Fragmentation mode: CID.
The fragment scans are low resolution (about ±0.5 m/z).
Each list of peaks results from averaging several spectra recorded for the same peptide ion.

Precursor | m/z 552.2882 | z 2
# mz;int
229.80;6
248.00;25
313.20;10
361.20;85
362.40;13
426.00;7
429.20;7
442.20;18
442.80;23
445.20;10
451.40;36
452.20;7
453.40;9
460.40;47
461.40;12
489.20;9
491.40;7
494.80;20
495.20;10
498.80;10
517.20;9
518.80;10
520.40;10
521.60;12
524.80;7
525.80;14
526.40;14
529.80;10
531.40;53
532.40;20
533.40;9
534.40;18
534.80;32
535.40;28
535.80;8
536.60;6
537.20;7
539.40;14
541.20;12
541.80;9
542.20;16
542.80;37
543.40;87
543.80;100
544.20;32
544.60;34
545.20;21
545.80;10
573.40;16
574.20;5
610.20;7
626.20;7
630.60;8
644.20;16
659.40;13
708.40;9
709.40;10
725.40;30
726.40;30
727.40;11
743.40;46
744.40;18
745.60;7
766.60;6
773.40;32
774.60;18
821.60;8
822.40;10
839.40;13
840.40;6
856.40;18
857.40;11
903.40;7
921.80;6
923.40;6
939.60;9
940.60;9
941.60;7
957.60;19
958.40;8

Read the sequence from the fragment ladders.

At charge 2+, a precursor m/z of 552.2882 gives a neutral mass of 1102.562 Da.

y series, reading in from the C-terminus, initial value water plus a proton (19.018):
y2 248.00: +228.98 = a gap that fits D + N, or K/Q + T (order open)
y3 361.20: +113.20 = L/I
y4 460.40: +99.20 = V
y5 531.40: +71.00 = A
y6 659.40: +128.00 = K/Q
y7 773.40: +114.00 = N
From the end of the y ladder to the whole peptide (MH+): 330.17 = residues not identified by this step

Take a proton (1.007) as the start and read the b series from the N-terminus:
b? 445.20: +444.19 = residues not identified by this step
b? 573.40: +128.20 = K/Q
b? 644.20: +70.80 = A
b? 743.40: +99.20 = V
b? 856.40: +113.00 = L/I
b? 957.60: +101.20 = T
Last b -> MH+ - H2O (whole peptide): 127.96 = K/Q

So far the sequence reads [330.17]N(K/Q)AVLT(K/Q), with masses in place of the unread parts. I and L are not distinguished.

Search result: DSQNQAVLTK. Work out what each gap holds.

Gap 330.17 -> DSQ (330.118)
Peptide mass: 1102.562 Da (calculated).

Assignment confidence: secure
Marked peaks:
ion	m/z
y2+	248.00
b3-H2O+	313.20
y3+	361.20
y3+ isotope	362.40
b4+	445.20
y8++	451.40
y4+	460.40
y4+ isotope	461.40
y9++	494.80
y5+	531.40
y5+ isotope	532.40
prec-H2O++	543.40
b5+	573.40
b6-H2O+	626.20
b6+	644.20
y6+	659.40
b7-H2O+	725.40
b7+	743.40
b7+ isotope	744.40
y7+	773.40
y7+ isotope	774.60
b8-NH3+	839.40
b8-NH3+ isotope	840.40
b8+	856.40
b8+ isotope	857.40
b9+	957.60
b9+ isotope	958.40